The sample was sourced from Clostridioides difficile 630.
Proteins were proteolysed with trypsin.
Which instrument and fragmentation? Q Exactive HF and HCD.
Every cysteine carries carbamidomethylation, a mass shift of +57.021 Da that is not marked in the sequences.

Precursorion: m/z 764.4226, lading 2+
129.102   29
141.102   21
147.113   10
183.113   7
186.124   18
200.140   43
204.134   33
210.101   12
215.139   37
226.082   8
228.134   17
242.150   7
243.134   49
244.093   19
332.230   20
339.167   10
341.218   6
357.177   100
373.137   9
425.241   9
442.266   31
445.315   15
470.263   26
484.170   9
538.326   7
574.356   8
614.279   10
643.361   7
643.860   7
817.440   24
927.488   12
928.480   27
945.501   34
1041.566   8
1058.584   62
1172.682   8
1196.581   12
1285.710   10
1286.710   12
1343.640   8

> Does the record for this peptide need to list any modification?
No modifications to list.

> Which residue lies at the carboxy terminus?
The residue is lysine (K).

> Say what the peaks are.
129.102: y1-H2O
147.113: y1
186.124: y2-H2O
200.140: int(NI-CO)
204.134: y2
215.139: a2
226.082: int(EN-H2O)
228.134: int(NI)
242.150: int(IQ)
243.134: b2
244.093: int(EN)
332.230: y3
339.167: b3-H2O
341.218: int(NII)
357.177: b3
373.137: int(NEE)
442.266: a4
445.315: y4
470.263: b4
574.356: y5
643.361: y11++
643.860: y11++ 13C
817.440: y7
927.488: y8-H2O
928.480: y8-NH3
945.501: y8
1041.566: y9-NH3
1058.584: y9
1285.710: y11
1286.710: y11 13C

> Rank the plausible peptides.
LENIIQNEELKGK 99%

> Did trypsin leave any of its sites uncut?
Cleavage was missed after K11, for a total of 1.

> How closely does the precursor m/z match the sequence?
The theoretical value, m/z 764.4225, yields a relative error of +0.1 ppm.

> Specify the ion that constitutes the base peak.
The m/z 357.177 peak is b3, meaning the first 3 residues (LEN), charge 1+.